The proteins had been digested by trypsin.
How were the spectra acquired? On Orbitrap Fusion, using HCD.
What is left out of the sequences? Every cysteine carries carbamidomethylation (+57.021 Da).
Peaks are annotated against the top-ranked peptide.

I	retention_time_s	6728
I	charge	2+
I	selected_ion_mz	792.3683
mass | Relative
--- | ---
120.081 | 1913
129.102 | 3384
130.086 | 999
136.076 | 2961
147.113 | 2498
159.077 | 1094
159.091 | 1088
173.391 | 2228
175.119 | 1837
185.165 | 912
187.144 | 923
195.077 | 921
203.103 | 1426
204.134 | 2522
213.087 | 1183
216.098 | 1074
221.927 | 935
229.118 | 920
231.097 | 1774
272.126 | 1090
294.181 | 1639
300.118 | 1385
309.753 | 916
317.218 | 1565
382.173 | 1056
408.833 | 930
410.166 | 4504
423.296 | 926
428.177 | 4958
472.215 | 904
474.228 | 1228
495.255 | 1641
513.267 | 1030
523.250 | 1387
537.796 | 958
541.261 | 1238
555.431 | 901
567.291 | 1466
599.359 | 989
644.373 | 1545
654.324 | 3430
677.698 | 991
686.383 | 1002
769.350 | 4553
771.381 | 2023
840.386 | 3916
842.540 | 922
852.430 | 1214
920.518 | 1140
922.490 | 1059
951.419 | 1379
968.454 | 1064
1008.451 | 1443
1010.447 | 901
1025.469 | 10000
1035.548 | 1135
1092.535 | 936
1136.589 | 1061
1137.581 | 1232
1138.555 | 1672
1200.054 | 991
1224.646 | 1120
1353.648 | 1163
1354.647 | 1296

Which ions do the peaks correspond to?
* 1025.469 = y(9)
* 428.177 = b(5)-H2O
* 769.350 = y(6)
* 840.386 = y(7)
* 654.324 = y(5)
* 129.102 = y(1)-H2O
* 147.113 = y(1)
* 120.081 = immonium F
* 231.097 = b(2)
* 1138.555 = y(10)
* 294.181 = y(2)
* 567.291 = y(4)
* 1008.451 = y(9)-NH3
* 203.103 = a(2)
* 951.419 = y(8)-NH3
* 1354.647 = y(13)+i
* 541.261 = b(6)-H2O
* 213.087 = b(2)-H2O
* 1353.648 = y(13)
* 159.077 = internal TG
* 159.091 = immonium W
* 216.098 = internal TGG
* 968.454 = y(8)
* 130.086 = y(1)-NH3

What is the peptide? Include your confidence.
{"ETGGTIGQADSSWFK": "99%"}

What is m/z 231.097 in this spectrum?
The annotation at m/z 231.097 is b(2), which stands for the first 2 residues (ET), charge 1+.

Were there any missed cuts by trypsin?
Count: 0.